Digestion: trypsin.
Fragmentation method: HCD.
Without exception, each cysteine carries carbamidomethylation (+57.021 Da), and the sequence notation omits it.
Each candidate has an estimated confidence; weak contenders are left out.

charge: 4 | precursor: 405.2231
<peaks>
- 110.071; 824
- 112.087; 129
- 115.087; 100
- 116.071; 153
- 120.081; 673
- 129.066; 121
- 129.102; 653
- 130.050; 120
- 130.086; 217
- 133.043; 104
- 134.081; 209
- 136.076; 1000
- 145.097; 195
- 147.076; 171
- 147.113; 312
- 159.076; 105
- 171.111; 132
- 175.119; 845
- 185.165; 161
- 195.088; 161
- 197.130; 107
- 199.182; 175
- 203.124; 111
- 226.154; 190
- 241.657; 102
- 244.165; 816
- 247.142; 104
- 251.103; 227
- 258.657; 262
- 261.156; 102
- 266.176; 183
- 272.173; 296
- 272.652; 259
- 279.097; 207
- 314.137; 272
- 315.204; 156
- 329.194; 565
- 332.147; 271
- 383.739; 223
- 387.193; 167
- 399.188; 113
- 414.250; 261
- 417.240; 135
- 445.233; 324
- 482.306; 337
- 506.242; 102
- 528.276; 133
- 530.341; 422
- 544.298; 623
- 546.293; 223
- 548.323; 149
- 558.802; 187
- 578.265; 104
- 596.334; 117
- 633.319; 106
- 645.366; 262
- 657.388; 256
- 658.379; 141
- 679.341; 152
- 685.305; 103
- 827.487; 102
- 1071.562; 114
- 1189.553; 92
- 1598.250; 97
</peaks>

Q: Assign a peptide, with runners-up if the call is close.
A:
  HGHLVILGASSGSSAPK	0.99

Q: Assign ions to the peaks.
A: 147.113: y1, 244.165: y2, 315.204: y3, 546.293: y6, 633.319: y7, 195.088: b2, 332.147: b3, 445.233: b4, 544.298: b5, 272.652: b5++, 657.388: b6, 329.194: b6++, 827.487: b8, 414.250: b8++, 129.102: y1-H2O, 130.086: y1-NH3, 226.154: y2-H2O, 528.276: y6-H2O, 387.193: y9-H2O++, 314.137: b3-H2O, 110.071: Imm-H

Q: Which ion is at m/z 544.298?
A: m/z 544.298 corresponds to b5, i.e. the first 5 residues (HGHLV), charge 1+.

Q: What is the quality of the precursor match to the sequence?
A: Compared with the calculated m/z (405.2231), the error amounts to -0.1 ppm.

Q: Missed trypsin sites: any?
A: There are none.

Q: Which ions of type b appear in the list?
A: b2, b3, b4, b5, b6 and b8.